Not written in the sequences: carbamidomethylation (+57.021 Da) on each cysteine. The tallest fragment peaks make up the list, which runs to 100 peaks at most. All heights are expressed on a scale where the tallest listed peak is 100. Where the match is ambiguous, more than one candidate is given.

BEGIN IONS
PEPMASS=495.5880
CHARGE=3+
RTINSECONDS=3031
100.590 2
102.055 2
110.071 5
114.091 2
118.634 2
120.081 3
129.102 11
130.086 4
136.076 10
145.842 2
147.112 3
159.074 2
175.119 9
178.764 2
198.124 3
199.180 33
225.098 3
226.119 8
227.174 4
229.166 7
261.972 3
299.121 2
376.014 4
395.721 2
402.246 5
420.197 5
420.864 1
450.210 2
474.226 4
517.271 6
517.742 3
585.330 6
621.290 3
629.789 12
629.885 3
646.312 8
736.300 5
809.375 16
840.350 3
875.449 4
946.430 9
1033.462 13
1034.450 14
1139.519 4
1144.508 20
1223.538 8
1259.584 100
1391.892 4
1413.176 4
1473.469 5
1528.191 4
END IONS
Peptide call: LLPQSHYEDNLR, probability 99%
Modified residues: none | Elemental formula: C65H101N19O21 | Mass error: +0.2 ppm | Explained intensity: 40% | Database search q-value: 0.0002 | Protein: Dynein heavy chain at 62B (Dhc62B, Q7KVA7) | Location: 70-81 | Taxon: Drosophila melanogaster
Fragment matches: E immonium 102.055, H immonium 110.071, Y immonium 136.076, y1 175.119, a2 199.180, b2 227.174, y3 402.246, y10+++ 420.197, int(PQSH) 450.210, y4 517.271, y10++ 629.789, y5 646.312, y6 809.375, y7 946.430, y8 1033.462, y9-NH3 1144.508

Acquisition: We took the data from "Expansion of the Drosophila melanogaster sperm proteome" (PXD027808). Taxonomy: Drosophila melanogaster. Conditions of this sample: strain: w1118; material: sperm from seminal vesicles; time: 7 days old; medium: cornmeal medium. The digest was prepared with trypsin. The measurements were made on Q Exactive.